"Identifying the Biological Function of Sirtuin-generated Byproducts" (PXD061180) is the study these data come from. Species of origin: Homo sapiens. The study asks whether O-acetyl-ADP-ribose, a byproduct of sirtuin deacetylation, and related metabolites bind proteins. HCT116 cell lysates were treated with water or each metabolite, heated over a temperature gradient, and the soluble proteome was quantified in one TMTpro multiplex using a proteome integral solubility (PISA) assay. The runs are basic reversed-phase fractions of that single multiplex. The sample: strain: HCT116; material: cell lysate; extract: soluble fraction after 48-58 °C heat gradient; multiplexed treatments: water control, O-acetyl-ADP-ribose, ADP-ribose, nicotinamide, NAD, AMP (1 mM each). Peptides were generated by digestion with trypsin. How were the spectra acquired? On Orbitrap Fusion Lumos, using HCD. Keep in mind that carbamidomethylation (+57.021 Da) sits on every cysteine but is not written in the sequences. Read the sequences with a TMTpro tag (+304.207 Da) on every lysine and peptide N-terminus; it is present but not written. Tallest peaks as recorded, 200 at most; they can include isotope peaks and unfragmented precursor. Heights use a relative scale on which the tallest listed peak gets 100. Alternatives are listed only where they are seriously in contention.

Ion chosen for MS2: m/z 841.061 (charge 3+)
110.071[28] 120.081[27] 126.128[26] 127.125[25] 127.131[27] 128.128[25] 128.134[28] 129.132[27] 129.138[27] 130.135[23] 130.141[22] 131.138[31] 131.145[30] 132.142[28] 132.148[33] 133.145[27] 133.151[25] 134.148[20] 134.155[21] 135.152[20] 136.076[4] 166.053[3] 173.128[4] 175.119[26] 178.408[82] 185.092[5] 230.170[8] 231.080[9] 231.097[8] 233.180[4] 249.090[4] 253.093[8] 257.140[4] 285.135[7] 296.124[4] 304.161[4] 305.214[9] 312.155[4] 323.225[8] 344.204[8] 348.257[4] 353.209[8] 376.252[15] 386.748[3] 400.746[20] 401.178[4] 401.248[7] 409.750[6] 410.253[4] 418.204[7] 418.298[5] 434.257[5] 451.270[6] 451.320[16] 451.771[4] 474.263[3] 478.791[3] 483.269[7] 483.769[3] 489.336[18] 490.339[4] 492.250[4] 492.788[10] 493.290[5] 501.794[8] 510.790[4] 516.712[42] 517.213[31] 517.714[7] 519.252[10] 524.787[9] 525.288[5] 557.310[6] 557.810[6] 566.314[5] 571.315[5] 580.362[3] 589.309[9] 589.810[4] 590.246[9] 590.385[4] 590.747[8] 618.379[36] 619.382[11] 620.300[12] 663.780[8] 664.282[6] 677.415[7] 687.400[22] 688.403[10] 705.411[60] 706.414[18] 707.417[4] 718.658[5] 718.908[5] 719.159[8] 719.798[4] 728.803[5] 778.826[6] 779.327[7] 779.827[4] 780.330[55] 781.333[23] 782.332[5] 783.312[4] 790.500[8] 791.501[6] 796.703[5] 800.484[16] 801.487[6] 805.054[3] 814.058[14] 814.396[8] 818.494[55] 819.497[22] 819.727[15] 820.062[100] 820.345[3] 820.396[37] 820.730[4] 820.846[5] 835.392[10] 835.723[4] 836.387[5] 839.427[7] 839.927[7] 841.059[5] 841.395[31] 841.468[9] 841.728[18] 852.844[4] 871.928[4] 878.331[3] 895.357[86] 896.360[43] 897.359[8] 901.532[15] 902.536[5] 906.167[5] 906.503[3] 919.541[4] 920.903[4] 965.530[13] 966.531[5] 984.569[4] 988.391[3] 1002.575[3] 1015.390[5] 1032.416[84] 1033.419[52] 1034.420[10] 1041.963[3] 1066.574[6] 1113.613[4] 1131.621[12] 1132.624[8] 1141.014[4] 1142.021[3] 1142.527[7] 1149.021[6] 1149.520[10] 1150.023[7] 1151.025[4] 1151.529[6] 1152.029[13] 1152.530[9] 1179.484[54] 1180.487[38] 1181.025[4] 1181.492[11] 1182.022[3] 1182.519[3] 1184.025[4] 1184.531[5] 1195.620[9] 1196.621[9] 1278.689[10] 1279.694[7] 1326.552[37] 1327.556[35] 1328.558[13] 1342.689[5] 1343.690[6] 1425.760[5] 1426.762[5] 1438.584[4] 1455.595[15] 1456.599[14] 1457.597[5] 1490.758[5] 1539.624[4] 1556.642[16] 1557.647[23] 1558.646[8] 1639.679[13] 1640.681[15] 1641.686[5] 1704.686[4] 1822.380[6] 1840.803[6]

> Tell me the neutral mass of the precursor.
In daltons, 2520.161, from (m/z − 1.00728) × 3.

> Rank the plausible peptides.
ALESLM(+15.99)TEFFHDCTTNER
Chance of being right: 99%

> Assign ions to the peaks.
y7 = 895.357; y8 = 1032.416; b4 = 705.411; y6 = 780.330; b5 = 818.494; y9 = 1179.484; y8 13C = 1033.419; y7 13C = 896.360; y8(2+) = 516.712; y9 13C = 1180.487; y10 = 1326.552; b3 = 618.379; y10 13C = 1327.556; reporter ion = 132.148; reporter ion = 131.138; y8(2+) 13C = 517.213; reporter ion = 131.145; reporter ion = 128.134; imm H = 110.071; reporter ion = 132.142; reporter ion = 133.145; reporter ion = 129.132; reporter ion = 129.138; imm F = 120.081; reporter ion = 127.131; y1 = 175.119; reporter ion = 126.128; reporter ion = 133.151; reporter ion = 127.125; reporter ion = 128.128; y6 13C = 781.333; y12 13C = 1557.647; reporter ion = 130.135; b4-18 = 687.400; b5 13C = 819.497; reporter ion = 130.141; reporter ion = 134.155; reporter ion = 135.152; reporter ion = 134.148; b2 = 489.336; b4 13C = 706.414; b5-18 = 800.484; y12 = 1556.642; b1 = 376.252; p-64(3+) = 819.727; y13-64 13C = 1640.681; y11 = 1455.595; b6-64 = 901.532; y11 13C = 1456.599; y10 13C2 = 1328.558; b6 = 965.530; y13-64 = 1639.679; y5 = 620.300; b8-64 = 1131.621; b3 13C = 619.382; y9 13C2 = 1181.492; y4 = 519.252; b4-18 13C = 688.403; b9-64 = 1278.689; y8 13C2 = 1034.420; p-17(3+) = 835.392; b8 = 1195.620; internal-M(+15.99)T-18 = 231.080; b8 13C = 1196.621; y9(2+) = 590.246; intact tag = 305.214; y12 13C2 = 1558.646; y9(2+) 13C = 590.747; internal-HD = 253.093; y7 13C2 = 897.359; a5 = 790.500; b8-64 13C = 1132.624; internal-TE = 231.097; y10(2+) = 663.780; y3 = 418.204; a4 = 677.415; internal-FH = 285.135; y12(2+) 13C = 779.327; b9-64 13C = 1279.694; y8(2+) 13C2 = 517.714; y12(2+) = 778.826; b5-18 13C = 801.487; b7 = 1066.574; b9 13C = 1343.690; y10(2+) 13C = 664.282; a5 13C = 791.501; b6 13C = 966.531; b9 = 1342.689; b6-64 13C = 902.536; y6 13C2 = 782.332; b10-64 = 1425.760; y8-17 = 1015.390; b10-64 13C = 1426.762; p(3+) = 841.059; y11 13C2 = 1457.597; y13-64 13C2 = 1641.686; y2 = 304.161; internal-FH-28 = 257.140; b4 13C2 = 707.417; a3 = 590.385; b2 13C = 490.339; y12-17 = 1539.624; y12(2+) 13C2 = 779.827; y3-17 = 401.178; internal-M(+15.99)T = 249.090; p-17(3+) 13C = 835.723; a1 = 348.257; b7-64 = 1002.575; y7-17 = 878.331

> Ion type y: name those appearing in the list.
y1, y2, y3, y4, y5, y6, y7, y8, y9, y10, y11 and y12.

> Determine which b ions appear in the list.
b1, b2, b3, b4, b5, b6, b7, b8 and b9.